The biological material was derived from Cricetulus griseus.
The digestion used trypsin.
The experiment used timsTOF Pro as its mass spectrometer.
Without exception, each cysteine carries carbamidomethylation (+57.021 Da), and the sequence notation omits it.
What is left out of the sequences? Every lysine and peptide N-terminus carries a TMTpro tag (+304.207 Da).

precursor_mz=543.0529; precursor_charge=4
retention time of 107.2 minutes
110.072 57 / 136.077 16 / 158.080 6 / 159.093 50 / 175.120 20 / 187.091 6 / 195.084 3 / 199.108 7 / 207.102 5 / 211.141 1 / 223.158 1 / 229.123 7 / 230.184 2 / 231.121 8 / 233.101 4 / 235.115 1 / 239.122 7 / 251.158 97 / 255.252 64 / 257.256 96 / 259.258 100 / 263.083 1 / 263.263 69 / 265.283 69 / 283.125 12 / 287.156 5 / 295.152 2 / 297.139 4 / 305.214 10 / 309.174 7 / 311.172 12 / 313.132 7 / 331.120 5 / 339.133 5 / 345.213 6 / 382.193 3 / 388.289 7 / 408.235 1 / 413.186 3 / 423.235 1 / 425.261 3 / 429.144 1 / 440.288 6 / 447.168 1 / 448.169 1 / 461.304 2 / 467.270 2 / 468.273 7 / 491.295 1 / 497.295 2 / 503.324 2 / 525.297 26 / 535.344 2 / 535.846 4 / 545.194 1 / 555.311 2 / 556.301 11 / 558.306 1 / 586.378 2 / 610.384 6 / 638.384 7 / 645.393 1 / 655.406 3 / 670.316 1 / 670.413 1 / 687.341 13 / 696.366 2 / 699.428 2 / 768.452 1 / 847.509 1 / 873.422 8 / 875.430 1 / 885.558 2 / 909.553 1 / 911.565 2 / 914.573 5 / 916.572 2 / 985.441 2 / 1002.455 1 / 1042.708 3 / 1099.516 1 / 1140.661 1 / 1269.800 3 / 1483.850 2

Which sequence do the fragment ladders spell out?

The uncharged mass of the precursor at m/z 543.0529 (4+) is 2168.182 Da.

We read the y series from the C-terminus, starting from water plus a proton (19.018):
y1 175.120: +156.102 = R
y3 425.261: +250.141 = a gap (could be H + L/I, in either order)
y4 556.301: +131.040 = M
y5 687.341: +131.040 = M
y6 873.422: +186.081 = W
y7 1002.455: +129.033 = E
y8 1099.516: +97.061 = P
MH+ - last y ion: 1069.67 = a stretch that the mass alone does not identify

From a start of one proton (1.007), the b ions read from the N-terminal end:
b1 468.273: +467.266 = Y with the terminal +304.21
b2 525.297: +57.024 = G
b3 638.384: +113.087 = L/I

Given the precursor mass, the b ion at 638.384 and the y ion at 1099.516 break bonds that are 432.30 apart: K(+304.21)

These singly charged ions give only part of the sequence: YGLKPEWMM[gap 250.141]R. Mass does not tell L from I, so L stands for either.

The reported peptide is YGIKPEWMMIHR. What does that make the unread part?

250.141 Da is IH, whose residues add up to 250.143.
The peptide's calculated mass is 2168.188 Da.

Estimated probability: 99%
Peak labels: 175.120: y1 | 425.261: y3 | 556.301: y4 | 687.341: y5 | 873.422: y6 | 1002.455: y7 | 1099.516: y8 | 468.273: b1 | 525.297: b2 | 638.384: b3 | 535.846: b4^2 | 295.152: y2-NH3 | 408.235: y3-NH3 | 670.316: y5-NH3 | 985.441: y7-NH3 | 440.288: a1 | 610.384: a3 | 382.193: int. MIH | 447.168: int. EWM | 110.072: immonium H | 136.077: immonium Y | 159.093: immonium W | 305.214: cleaved tag